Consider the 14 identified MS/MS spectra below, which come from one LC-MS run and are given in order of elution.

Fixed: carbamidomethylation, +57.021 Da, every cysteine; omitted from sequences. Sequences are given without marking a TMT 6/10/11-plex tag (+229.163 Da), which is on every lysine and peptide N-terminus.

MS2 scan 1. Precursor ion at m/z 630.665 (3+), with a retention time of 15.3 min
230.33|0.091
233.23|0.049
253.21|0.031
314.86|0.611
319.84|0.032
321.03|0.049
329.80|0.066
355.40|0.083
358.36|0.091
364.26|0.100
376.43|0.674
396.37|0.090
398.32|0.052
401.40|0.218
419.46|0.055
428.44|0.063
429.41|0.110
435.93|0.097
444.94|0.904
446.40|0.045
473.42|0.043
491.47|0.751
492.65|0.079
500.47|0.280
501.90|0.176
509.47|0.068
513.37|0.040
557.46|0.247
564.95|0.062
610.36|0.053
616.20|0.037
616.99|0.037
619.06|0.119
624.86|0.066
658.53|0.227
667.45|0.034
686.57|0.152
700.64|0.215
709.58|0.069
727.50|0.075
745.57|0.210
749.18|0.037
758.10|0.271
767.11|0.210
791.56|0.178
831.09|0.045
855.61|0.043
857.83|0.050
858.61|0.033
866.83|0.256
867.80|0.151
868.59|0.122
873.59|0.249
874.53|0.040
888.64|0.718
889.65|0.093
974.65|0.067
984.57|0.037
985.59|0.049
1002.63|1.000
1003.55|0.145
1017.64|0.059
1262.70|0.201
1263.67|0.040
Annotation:
376.43 → y1
491.47 → y2
314.86 → y3^2
791.56 → y4
396.37 → y4^2
888.64 → y5
444.94 → y5^2
1017.64 → y6
509.47 → y6^2
667.45 → y9^2
767.11 → y11^2
358.36 → b1
429.41 → b2
557.46 → b3
658.53 → b4
745.57 → b5
873.59 → b6
1002.63 → b7
501.90 → b7^2
1262.70 → b9
700.64 → b10^2
473.42 → y2-H2O
500.47 → y6-H2O^2
727.50 → b5-H2O
855.61 → b6-H2O
428.44 → b6-H2O^2
985.59 → b7-NH3
401.40 → a2
758.10 → b11^2 or y11-H2O^2
492.65 → y2 M+1
874.53 → b6 M+1
889.65 → y5 M+1
1003.55 → b7 M+1
1263.67 → b9 M+1
Suggested sequence: QAQTSQEPYHDK
Assignment confidence: 99%
Theoretical neutral mass: 1888.9685 Da

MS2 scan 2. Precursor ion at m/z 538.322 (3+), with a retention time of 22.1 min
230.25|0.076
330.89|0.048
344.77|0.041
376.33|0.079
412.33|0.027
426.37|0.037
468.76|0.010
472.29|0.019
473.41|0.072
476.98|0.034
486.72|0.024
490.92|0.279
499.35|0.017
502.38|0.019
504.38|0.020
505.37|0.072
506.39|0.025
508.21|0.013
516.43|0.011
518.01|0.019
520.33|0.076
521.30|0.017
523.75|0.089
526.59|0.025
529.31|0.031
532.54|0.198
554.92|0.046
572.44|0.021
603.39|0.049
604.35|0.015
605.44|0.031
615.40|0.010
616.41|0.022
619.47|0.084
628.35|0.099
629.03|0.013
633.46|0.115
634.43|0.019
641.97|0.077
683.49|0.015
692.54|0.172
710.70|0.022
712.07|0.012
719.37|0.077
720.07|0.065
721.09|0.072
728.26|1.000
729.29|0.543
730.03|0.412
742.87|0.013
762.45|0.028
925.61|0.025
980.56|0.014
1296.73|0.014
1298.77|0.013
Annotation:
376.33 → y1
505.37 → y2
633.46 → y3
762.45 → y4
925.61 → y5
641.97 → y6^2
344.77 → b2^2
426.37 → b3^2
490.92 → b4^2
554.92 → b5^2
619.47 → b6^2
616.41 → y3-NH3
532.54 → p-H2O^3
506.39 → y2 M+1
634.43 → y3 M+1
Suggested sequence: TKYEQEK
Assignment confidence: 99%
Theoretical neutral mass: 1611.9441 Da

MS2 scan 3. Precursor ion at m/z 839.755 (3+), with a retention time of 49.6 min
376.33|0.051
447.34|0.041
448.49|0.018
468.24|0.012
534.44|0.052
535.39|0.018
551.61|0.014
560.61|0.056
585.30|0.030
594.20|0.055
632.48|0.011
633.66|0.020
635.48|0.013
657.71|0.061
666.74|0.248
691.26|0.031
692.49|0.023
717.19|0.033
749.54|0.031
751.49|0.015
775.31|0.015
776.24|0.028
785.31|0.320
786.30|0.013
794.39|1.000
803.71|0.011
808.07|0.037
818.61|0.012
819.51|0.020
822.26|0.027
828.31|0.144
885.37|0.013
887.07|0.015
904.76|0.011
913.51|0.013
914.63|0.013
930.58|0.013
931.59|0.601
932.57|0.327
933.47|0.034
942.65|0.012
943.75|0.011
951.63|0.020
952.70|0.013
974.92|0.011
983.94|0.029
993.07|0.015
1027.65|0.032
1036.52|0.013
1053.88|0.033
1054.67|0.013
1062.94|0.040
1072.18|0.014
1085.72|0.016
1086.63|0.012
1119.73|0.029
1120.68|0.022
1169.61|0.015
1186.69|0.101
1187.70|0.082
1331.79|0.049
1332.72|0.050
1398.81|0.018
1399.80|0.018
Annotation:
376.33 → y1
447.34 → y2
534.44 → y3
749.54 → y6
951.63 → y8
1119.73 → y10
560.61 → y10^2
1331.79 → y12
666.74 → y12^2
717.19 → y13^2
794.39 → y15^2
931.59 → b7
1186.69 → b10
535.39 → y3 M+1
932.57 → b7 M+1
952.70 → y8 M+1
1120.68 → y10 M+1
1187.70 → b10 M+1
1332.72 → y12 M+1
Suggested sequence: SLSDNGQPGTPDPADSGGTSAK
Assignment confidence: 99%
Theoretical neutral mass: 2516.2396 Da

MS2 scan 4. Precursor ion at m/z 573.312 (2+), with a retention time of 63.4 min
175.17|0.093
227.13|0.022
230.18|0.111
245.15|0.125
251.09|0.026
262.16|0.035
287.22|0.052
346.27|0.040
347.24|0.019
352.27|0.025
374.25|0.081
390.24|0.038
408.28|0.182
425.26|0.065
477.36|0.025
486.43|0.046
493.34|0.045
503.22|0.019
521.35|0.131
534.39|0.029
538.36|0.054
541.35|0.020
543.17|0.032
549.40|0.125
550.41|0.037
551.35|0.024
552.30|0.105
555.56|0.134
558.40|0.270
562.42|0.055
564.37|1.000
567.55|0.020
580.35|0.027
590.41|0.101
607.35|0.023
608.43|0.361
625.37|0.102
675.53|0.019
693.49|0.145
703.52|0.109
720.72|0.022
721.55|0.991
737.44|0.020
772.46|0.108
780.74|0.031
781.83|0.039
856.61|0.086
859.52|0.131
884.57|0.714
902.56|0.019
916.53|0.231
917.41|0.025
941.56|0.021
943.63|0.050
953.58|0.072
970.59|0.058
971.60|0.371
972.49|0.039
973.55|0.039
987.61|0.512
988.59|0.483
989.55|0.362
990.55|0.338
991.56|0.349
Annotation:
175.17 → y1
262.16 → y2
425.26 → y3
538.36 → y4
625.37 → y5
772.46 → y6
859.52 → y7
287.22 → b1
374.25 → b2
521.35 → b3
608.43 → b4
721.55 → b5
884.57 → b6
971.60 → b7
245.15 → y2-NH3
408.28 → y3-NH3
607.35 → y5-H2O
590.41 → b4-H2O
703.52 → b5-H2O
953.58 → b7-H2O
346.27 → a2
493.34 → a3
693.49 → a5
856.61 → a6
943.63 → a7
564.37 → p-H2O^2
972.49 → b7 M+1
Suggested sequence: GSFSLYSR
Assignment confidence: 99%
Theoretical neutral mass: 1144.6080 Da

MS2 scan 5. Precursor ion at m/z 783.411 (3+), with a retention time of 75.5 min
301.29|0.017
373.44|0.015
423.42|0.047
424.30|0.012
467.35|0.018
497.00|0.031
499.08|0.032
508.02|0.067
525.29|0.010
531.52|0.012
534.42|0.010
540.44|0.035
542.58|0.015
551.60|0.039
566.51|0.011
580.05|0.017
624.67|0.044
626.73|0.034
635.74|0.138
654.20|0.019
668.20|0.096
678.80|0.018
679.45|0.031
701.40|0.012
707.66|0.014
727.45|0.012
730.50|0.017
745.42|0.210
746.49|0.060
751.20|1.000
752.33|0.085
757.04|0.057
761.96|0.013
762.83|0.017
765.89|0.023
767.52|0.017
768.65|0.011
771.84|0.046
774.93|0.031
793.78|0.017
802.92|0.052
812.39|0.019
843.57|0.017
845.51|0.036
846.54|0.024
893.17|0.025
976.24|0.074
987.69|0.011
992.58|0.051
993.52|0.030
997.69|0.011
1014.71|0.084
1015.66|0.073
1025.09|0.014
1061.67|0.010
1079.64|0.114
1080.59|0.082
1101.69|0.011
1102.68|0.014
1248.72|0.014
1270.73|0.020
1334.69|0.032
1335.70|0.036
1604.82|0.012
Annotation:
745.42 → y5
1014.71 → y8
508.02 → y8^2
551.60 → y9^2
635.74 → y11^2
845.51 → b7
992.58 → b8
1079.64 → b9
540.44 → b9^2
624.67 → b11^2
1334.69 → b12
668.20 → b12^2
993.52 → b8 M+1
1080.59 → b9 M+1
Suggested sequence: SPDASSAFSPASPATPNGTK
Assignment confidence: 90%
Theoretical neutral mass: 2347.2061 Da

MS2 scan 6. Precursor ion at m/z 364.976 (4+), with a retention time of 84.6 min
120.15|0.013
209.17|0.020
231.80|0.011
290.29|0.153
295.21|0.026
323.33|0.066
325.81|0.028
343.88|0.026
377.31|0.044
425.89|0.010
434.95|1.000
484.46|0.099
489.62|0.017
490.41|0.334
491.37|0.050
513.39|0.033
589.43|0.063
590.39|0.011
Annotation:
513.39 → y2
325.81 → y3^2
434.95 → y5^2
290.29 → y5^3
484.46 → y6^2
323.33 → y6^3
377.31 → b1
490.41 → b2
589.43 → b3
295.21 → b3^2
120.15 → imm F
491.37 → b2 M+1
590.39 → b3 M+1
Suggested sequence: FLVFAHHK
Assignment confidence: 99%
Theoretical neutral mass: 1455.8756 Da

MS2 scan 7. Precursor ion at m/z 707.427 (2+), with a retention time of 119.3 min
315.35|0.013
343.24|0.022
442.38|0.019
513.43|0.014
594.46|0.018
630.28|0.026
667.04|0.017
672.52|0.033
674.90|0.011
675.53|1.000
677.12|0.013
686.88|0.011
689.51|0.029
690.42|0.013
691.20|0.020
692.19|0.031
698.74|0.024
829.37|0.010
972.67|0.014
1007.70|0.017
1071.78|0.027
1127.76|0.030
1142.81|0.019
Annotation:
1071.78 → y9
343.24 → b1
1142.81 → b8
698.74 → p-H2O^2
Suggested sequence: IVVM[Oxidation]NNLLPR
Assignment confidence: 90%
Theoretical neutral mass: 1412.8376 Da

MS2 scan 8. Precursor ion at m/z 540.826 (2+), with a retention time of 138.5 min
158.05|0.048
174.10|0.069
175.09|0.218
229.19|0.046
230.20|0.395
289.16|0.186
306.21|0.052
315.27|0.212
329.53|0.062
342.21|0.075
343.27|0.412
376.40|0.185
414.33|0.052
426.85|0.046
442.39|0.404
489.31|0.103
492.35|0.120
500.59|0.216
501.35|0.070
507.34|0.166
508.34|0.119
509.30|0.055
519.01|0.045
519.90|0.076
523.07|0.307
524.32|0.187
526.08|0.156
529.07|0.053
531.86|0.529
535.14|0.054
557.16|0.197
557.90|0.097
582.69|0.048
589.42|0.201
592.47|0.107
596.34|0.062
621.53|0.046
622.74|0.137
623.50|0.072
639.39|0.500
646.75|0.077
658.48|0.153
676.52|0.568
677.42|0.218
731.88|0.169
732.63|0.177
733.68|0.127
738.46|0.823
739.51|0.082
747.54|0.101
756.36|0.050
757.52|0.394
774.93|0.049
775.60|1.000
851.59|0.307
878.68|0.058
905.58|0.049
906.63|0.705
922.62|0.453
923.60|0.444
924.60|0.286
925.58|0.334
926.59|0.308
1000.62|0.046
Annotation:
175.09 → y1
306.21 → y2
492.35 → y4
639.39 → y5
738.46 → y6
343.27 → b1
442.39 → b2
589.42 → b3
676.52 → b4
775.60 → b5
906.63 → b6
158.05 → y1-NH3
289.16 → y2-NH3
658.48 → b4-H2O
757.52 → b5-H2O
315.27 → a1
414.33 → a2
747.54 → a5
878.68 → a6
531.86 → p-H2O^2
677.42 → b4 M+1
739.51 → y6 M+1
Suggested sequence: LVFSVMR
Assignment confidence: 99%
Theoretical neutral mass: 1079.6364 Da

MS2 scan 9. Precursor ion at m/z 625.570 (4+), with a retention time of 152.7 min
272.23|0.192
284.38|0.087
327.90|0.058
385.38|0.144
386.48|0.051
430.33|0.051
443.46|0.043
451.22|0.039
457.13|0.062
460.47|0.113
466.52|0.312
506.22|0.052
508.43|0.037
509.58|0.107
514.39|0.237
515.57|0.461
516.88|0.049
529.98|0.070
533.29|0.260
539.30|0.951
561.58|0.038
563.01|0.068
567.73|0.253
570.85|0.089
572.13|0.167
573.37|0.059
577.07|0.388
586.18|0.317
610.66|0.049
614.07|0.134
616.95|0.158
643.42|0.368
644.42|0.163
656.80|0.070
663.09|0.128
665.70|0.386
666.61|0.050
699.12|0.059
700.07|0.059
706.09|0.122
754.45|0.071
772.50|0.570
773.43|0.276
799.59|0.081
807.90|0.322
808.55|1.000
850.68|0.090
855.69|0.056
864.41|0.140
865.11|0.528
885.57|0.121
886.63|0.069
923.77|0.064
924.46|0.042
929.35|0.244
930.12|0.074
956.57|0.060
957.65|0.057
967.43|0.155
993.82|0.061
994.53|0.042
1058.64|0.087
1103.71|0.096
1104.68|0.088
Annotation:
272.23 → y2
385.38 → y3
514.39 → y4
643.42 → y5
772.50 → y6
885.57 → y7
443.46 → y7^2
956.57 → y8
1103.71 → y9
616.95 → y10^2
665.70 → y11^2
923.77 → y15^2
967.43 → y16^2
430.33 → b2
284.38 → b3^2
327.90 → b4^2
586.18 → b8^2
699.12 → b10^2
466.52 → b10^3
515.57 → b11^3
807.90 → b12^2
864.41 → b13^2
577.07 → b13^3
929.35 → b14^2
993.82 → b15^2
663.09 → b15^3
706.09 → b16^3
754.45 → y6-H2O
539.30 → b12^3 or a3
386.48 → y3 M+1
644.42 → y5 M+1
773.43 → y6 M+1
886.63 → y7 M+1
Suggested sequence: SIHSFMTHPEFAIEEELPR
Assignment confidence: 99%
Theoretical neutral mass: 2498.2467 Da

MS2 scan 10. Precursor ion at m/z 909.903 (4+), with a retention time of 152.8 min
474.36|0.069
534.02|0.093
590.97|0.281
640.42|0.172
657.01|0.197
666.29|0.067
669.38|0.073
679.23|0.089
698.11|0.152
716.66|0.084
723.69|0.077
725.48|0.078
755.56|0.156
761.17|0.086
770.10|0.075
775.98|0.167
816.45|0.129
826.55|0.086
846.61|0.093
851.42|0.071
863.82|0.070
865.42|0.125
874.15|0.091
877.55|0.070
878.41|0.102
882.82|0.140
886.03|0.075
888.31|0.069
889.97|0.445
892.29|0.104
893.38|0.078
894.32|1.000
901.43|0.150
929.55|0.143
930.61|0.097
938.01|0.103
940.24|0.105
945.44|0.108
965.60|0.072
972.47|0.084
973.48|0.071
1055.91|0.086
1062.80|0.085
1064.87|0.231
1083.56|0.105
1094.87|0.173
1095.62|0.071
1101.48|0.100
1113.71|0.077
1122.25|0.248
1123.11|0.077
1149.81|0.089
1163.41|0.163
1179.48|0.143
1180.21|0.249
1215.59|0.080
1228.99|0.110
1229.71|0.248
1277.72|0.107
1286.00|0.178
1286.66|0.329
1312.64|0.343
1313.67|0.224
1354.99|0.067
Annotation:
679.23 → y5
826.55 → y6
1101.48 → y8
1215.59 → y9
1312.64 → y10
725.48 → y11^2
1064.87 → y17^2
1122.25 → y18^2
1179.48 → y19^2
1228.99 → y20^2
1286.00 → y21^2
1354.99 → y22^2
669.38 → b3
816.45 → b4
929.55 → b5
534.02 → b6^2
590.97 → b7^2
640.42 → b8^2
698.11 → b9^2
755.56 → b10^2
1094.87 → b16^2
775.98 → b17^3
657.01 → y10^2 or y16^3
1083.56 → y8-H2O or b24^3
930.61 → b5 M+1
1313.67 → y10 M+1
Suggested sequence: YFEM[Oxidation]IHNVDDCGFSLNHPNQFFCESQR
Assignment confidence: 99%
Theoretical neutral mass: 3635.5859 Da

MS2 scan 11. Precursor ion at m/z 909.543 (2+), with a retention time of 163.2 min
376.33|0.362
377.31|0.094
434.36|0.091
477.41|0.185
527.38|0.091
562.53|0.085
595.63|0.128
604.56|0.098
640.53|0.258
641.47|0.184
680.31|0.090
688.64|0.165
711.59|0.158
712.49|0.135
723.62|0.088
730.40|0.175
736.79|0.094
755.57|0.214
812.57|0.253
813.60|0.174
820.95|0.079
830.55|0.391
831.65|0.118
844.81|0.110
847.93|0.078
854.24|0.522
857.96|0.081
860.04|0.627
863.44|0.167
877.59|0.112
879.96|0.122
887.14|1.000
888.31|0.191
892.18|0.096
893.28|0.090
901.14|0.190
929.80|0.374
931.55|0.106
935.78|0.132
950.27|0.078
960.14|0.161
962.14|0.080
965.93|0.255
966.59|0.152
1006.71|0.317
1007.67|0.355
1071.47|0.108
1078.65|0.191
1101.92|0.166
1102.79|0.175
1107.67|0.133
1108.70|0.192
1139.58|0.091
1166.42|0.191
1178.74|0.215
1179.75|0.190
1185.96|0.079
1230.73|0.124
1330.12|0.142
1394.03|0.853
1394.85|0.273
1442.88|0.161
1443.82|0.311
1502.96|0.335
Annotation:
376.33 → y1
562.53 → y3
1006.71 → y7
1107.67 → y8
1178.74 → y9
527.38 → b3
640.53 → b4
711.59 → b5
812.57 → b6
1442.88 → b12
377.31 → y1 M+1
1179.75 → y9 M+1
Suggested sequence: SPLIATPTFVADK
Assignment confidence: 90%
Theoretical neutral mass: 1817.0704 Da

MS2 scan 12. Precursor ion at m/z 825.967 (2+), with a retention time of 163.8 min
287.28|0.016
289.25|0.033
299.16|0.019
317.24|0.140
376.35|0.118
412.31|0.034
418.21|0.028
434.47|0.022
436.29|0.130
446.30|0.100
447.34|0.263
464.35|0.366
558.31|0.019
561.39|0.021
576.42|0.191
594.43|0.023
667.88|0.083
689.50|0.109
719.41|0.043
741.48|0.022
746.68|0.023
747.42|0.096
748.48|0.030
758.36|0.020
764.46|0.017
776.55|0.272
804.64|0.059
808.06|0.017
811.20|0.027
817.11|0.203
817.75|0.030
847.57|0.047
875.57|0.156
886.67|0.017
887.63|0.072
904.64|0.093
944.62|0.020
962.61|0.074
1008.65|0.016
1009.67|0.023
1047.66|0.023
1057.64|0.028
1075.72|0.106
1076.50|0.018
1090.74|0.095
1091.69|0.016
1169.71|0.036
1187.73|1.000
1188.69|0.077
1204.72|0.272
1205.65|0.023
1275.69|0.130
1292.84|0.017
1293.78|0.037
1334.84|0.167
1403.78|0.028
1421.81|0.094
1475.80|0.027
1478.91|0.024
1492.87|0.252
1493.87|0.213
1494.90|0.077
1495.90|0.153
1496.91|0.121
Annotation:
376.35 → y1
447.34 → y2
576.42 → y3
689.50 → y4
776.55 → y5
904.64 → y6
1090.74 → y7
1187.73 → y8
594.43 → y8^2
1334.84 → y9
667.88 → y9^2
317.24 → b1
464.35 → b2
561.39 → b3
747.42 → b4
875.57 → b5
962.61 → b6
1075.72 → b7
1204.72 → b8
1275.69 → b9
886.67 → y6-H2O
887.63 → y6-NH3
1169.71 → y8-H2O
446.30 → b2-H2O
944.62 → b6-H2O
1057.64 → b7-H2O
289.25 → a1
436.29 → a2
719.41 → a4
847.57 → a5
1047.66 → a7
817.11 → p-H2O^2
748.48 → b4 M+1
1091.69 → y7 M+1
1188.69 → y8 M+1
1205.65 → b8 M+1
Suggested sequence: SFPWQSLEAK
Assignment confidence: 99%
Theoretical neutral mass: 1649.9183 Da

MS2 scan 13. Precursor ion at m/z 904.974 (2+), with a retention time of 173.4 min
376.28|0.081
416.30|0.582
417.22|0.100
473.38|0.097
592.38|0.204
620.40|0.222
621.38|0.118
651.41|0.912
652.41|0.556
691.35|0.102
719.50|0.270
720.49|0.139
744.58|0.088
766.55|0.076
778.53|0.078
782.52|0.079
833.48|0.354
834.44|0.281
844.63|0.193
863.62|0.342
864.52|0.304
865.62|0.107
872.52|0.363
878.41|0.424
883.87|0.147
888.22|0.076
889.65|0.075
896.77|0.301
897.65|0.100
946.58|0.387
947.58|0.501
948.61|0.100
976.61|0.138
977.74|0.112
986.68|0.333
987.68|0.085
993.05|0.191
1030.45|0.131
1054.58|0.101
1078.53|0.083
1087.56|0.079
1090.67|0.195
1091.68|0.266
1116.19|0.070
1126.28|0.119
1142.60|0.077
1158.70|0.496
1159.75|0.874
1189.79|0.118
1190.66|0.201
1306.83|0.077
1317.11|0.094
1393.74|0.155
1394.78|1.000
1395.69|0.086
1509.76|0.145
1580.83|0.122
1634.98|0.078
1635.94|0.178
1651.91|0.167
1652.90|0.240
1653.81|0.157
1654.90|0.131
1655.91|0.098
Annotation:
651.41 → y5
766.55 → y6
863.62 → y7
976.61 → y8
1090.67 → y9
1189.79 → y10
1393.74 → y12
416.30 → b2
473.38 → b3
620.40 → b4
719.50 → b5
833.48 → b6
946.58 → b7
1158.70 → b9
1634.98 → b13
592.38 → a4
417.22 → b2 M+1
621.38 → b4 M+1
720.49 → b5 M+1
Suggested sequence: ADGFVNLPDFTVER
Assignment confidence: 99%
Theoretical neutral mass: 1807.9308 Da

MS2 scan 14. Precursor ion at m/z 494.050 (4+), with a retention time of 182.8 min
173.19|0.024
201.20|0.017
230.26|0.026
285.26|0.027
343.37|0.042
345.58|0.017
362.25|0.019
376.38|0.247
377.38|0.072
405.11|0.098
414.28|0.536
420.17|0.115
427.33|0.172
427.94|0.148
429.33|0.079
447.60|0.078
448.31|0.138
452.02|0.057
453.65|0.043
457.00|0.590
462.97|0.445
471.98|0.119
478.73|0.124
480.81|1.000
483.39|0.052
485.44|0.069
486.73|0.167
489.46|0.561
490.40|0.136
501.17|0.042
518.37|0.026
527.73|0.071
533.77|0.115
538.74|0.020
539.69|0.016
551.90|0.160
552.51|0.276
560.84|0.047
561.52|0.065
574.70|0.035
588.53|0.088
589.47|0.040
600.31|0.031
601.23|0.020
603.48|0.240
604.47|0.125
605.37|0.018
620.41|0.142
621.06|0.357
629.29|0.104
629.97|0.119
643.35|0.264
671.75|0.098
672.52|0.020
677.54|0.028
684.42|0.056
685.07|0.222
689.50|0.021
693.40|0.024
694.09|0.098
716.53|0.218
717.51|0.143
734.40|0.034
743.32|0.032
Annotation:
376.38 → y1
489.46 → y2
588.53 → y3
689.50 → y4
560.84 → y7^2
420.17 → y8^3
343.37 → b1
603.48 → b3
716.53 → b4
427.33 → b5^2
643.35 → b8^2
462.97 → b9^3
377.38 → y1 M+1
490.40 → y2 M+1
589.47 → y3 M+1
604.47 → b3 M+1
Suggested sequence: LPYIHFFHTVLK
Assignment confidence: 99%
Theoretical neutral mass: 1972.1704 Da

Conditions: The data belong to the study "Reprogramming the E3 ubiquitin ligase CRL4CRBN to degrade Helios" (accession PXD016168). Material from Homo sapiens was analysed. For digestion, trypsin was used. Peptides were fragmented with CID and the spectra were recorded on Orbitrap Fusion Lumos. Low-resolution MS/MS; allow 0.5 m/z on fragment masses.